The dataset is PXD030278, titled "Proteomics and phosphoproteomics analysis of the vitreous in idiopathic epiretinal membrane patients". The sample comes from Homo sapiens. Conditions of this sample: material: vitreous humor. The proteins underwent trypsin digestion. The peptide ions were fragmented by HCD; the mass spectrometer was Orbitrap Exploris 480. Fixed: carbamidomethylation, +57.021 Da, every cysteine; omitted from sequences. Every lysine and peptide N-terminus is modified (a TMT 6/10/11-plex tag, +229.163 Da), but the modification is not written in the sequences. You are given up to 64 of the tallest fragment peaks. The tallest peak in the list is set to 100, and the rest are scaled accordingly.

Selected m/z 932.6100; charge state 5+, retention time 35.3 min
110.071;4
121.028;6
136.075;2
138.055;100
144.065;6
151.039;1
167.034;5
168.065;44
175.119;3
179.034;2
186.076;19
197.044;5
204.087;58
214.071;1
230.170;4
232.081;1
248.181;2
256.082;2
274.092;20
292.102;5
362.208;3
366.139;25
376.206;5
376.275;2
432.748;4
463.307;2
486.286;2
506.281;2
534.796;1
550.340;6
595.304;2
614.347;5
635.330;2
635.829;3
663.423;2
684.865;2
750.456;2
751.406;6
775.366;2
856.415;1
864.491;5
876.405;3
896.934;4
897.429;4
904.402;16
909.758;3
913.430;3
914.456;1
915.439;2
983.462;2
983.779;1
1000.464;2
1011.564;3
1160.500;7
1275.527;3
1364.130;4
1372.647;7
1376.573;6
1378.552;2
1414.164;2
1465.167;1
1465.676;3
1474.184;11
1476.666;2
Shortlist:
  QQQHLFGSNVTDCSGNFCLFR carrying about 1915 Da of N-glycan of unsettled composition [90%]
Assigned peaks:
m/z 110.071: immonium H
m/z 138.055: HexNAc fragment
m/z 144.065: HexNAc fragment
m/z 168.065: HexNAc-2H2O
m/z 175.119: y1
m/z 186.076: HexNAc-H2O
m/z 204.087: HexNAc
m/z 230.170: cleaved tag
m/z 366.139: HexHexNAc
m/z 376.206: b4^2
m/z 432.748: b5^2
m/z 486.286: b2
m/z 506.281: b6^2
m/z 534.796: b7^2
m/z 595.304: y4
m/z 614.347: b3
m/z 635.330: b9^2
m/z 635.829: b9^2+i
m/z 684.865: b10^2
m/z 751.406: b4
m/z 856.415: y6
m/z 864.491: b5
m/z 913.430: y7
m/z 915.439: Y0^3
m/z 1000.464: y8
m/z 1011.564: b6
m/z 1160.500: y9
m/z 1275.527: y10
m/z 1372.647: Y0^2
m/z 1376.573: y11
m/z 1474.184: Y1^2